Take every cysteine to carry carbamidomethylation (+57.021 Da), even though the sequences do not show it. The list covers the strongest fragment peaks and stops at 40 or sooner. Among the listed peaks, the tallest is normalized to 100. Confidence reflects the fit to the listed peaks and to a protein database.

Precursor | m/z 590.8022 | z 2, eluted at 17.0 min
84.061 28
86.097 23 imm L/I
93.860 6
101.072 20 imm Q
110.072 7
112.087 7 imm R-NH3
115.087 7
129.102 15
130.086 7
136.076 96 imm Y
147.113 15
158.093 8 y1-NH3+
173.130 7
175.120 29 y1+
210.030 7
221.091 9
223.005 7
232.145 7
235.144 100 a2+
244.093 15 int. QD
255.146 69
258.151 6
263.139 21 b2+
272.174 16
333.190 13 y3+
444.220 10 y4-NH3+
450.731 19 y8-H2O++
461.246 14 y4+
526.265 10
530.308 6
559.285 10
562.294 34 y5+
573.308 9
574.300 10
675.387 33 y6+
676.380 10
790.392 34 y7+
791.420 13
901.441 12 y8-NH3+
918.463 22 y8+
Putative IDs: {"YVQDLTQTGR": 0.99}
Modified residues: none
Calculated mass: 1179.5884 Da
Error: +1.2 ppm
Matched intensity: 65%
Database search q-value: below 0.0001
Protein's organism: Streptococcus pneumoniae
Neutral mass: 1179.590 Da

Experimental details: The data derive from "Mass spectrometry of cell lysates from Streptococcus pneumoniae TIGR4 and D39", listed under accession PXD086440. The study covers Streptococcus pneumoniae TIGR4 and Streptococcus pneumoniae D39. Experimental condition: strain: TIGR4; genotype: wild type; material: cell lysate; extract: size-exclusion fractions 4-5, >10 kDa, SDS-PAGE band. Proteins were proteolysed with trypsin. Instrument | Q Exactive HF.